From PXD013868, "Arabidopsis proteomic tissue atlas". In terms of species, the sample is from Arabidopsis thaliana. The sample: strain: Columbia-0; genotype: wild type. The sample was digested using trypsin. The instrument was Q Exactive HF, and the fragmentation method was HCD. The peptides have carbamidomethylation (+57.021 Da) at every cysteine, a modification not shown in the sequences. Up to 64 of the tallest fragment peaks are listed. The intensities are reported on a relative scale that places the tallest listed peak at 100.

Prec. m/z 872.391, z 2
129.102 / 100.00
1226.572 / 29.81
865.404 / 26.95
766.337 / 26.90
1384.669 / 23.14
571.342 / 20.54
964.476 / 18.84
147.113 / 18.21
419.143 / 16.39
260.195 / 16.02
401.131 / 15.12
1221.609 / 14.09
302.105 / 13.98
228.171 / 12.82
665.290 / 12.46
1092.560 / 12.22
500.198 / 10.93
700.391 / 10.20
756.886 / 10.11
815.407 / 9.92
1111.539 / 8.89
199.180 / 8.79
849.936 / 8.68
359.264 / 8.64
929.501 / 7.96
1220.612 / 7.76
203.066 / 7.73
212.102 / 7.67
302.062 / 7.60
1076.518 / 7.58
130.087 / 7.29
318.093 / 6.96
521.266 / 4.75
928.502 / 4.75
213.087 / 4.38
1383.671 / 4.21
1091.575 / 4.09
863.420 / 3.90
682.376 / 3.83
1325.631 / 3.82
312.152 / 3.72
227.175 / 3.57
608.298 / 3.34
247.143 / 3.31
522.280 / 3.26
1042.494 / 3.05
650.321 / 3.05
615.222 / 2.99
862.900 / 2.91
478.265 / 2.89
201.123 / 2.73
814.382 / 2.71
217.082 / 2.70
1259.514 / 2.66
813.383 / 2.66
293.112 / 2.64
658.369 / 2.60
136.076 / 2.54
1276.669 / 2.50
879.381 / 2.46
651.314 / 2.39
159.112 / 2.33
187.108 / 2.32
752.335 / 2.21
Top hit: SDDTVDFVVTGSW(ox)GDK
P(correct): 70%
Measured neutral mass: 1742.767 Da
Labelled peaks:
129.102 / 100.00 [y1-H2O]
1226.572 / 29.81 [y11]
865.404 / 26.95 [y8]
766.337 / 26.90 [y7]
1384.669 / 23.14 [n/a]
571.342 / 20.54 [n/a]
964.476 / 18.84 [y9]
147.113 / 18.21 [y1]
419.143 / 16.39 [b4]
260.195 / 16.02 [n/a]
401.131 / 15.12 [b4-H2O]
1221.609 / 14.09 [n/a]
302.105 / 13.98 [n/a]
228.171 / 12.82 [n/a]
665.290 / 12.46 [y6]
1092.560 / 12.22 [n/a]
500.198 / 10.93 [b5-H2O]
700.391 / 10.20 [n/a]
756.886 / 10.11 [n/a]
815.407 / 9.92 [n/a]
1111.539 / 8.89 [y10]
199.180 / 8.79 [n/a]
849.936 / 8.68 [n/a]
359.264 / 8.64 [n/a]
929.501 / 7.96 [n/a]
1220.612 / 7.76 [n/a]
203.066 / 7.73 [b2]
212.102 / 7.67 [n/a]
302.062 / 7.60 [n/a]
1076.518 / 7.58 [n/a]
130.087 / 7.29 [y1-NH3]
318.093 / 6.96 [b3]
521.266 / 4.75 [n/a]
928.502 / 4.75 [n/a]
213.087 / 4.38 [n/a]
1383.671 / 4.21 [n/a]
1091.575 / 4.09 [n/a]
863.420 / 3.90 [n/a]
682.376 / 3.83 [n/a]
1325.631 / 3.82 [y12]
312.152 / 3.72 [n/a]
227.175 / 3.57 [n/a]
608.298 / 3.34 [n/a]
247.143 / 3.31 [n/a]
522.280 / 3.26 [n/a]
1042.494 / 3.05 [n/a]
650.321 / 3.05 [n/a]
615.222 / 2.99 [b6-H2O]
862.900 / 2.91 [n/a]
478.265 / 2.89 [n/a]
201.123 / 2.73 [n/a]
814.382 / 2.71 [n/a]
217.082 / 2.70 [n/a]
1259.514 / 2.66 [n/a]
813.383 / 2.66 [n/a]
293.112 / 2.64 [n/a]
658.369 / 2.60 [n/a]
136.076 / 2.54 [n/a]
1276.669 / 2.50 [n/a]
879.381 / 2.46 [b8]
651.314 / 2.39 [n/a]
159.112 / 2.33 [n/a]
187.108 / 2.32 [n/a]
752.335 / 2.21 [n/a]